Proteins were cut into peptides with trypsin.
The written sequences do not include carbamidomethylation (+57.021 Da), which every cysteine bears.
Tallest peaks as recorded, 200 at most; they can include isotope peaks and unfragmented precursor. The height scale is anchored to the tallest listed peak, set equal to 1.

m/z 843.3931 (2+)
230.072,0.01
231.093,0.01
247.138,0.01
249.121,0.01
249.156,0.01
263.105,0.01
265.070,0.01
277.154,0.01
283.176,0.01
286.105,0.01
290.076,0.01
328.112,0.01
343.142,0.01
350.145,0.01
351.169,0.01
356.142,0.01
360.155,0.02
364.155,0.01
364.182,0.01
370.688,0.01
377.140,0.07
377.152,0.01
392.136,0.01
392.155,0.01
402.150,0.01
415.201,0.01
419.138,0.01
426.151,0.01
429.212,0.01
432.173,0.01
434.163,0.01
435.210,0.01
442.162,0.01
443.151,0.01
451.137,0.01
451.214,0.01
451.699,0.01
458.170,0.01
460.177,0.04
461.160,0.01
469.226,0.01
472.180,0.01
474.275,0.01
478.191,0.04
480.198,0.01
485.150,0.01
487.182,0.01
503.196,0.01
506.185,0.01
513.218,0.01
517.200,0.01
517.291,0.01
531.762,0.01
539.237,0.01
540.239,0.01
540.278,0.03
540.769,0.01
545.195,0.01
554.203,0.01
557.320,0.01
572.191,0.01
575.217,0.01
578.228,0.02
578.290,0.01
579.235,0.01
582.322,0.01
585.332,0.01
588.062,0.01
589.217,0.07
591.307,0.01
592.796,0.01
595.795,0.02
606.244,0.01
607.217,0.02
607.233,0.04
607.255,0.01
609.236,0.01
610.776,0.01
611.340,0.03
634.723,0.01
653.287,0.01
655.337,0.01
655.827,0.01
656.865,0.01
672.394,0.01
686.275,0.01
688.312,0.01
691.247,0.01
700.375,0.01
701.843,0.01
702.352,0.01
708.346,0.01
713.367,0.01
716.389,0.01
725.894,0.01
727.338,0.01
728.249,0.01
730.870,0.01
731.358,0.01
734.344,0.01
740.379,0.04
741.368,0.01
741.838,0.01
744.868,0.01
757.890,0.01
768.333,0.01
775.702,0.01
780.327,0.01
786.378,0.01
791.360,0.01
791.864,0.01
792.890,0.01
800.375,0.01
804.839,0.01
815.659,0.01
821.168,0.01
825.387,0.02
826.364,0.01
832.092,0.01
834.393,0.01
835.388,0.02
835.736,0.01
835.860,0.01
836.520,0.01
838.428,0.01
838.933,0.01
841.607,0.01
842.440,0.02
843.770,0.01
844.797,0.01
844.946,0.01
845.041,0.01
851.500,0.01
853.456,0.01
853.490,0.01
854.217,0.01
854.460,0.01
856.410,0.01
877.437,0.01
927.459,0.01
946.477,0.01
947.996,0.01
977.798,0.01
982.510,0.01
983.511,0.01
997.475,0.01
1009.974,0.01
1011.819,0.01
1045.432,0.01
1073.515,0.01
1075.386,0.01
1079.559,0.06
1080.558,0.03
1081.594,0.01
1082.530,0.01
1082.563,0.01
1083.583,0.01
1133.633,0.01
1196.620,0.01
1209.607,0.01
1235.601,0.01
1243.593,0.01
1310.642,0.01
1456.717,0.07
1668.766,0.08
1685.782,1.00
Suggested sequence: NDFTEPEIEHWIR
Probability: 99%
Formula: C76H108N20O24; Error: -7.6 ppm; Matched intensity: 62%; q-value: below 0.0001; Precursor neutral mass: 1684.772 Da; Residues whose order the peaks leave open: W11-R13
Annotation: int. EPE (356.142), b3 (377.140), b4-H2O (460.177), b4-NH3 (461.160), int. EPEI (469.226), y3 (474.275), b4 (478.191), y8++ (540.278), a5 (579.235), b5-H2O (589.217), y9-H2O++ (595.795), b5 (607.233), y4 (611.340), b6-H2O (686.275), y5 (740.379), y12++ (786.378), precursor-H2O++ (834.393), y6 (853.456), y7 (982.510), y7 isotope (983.511), y8 (1079.559), y8 isotope (1080.558), y11 (1456.717), precursor (1685.782)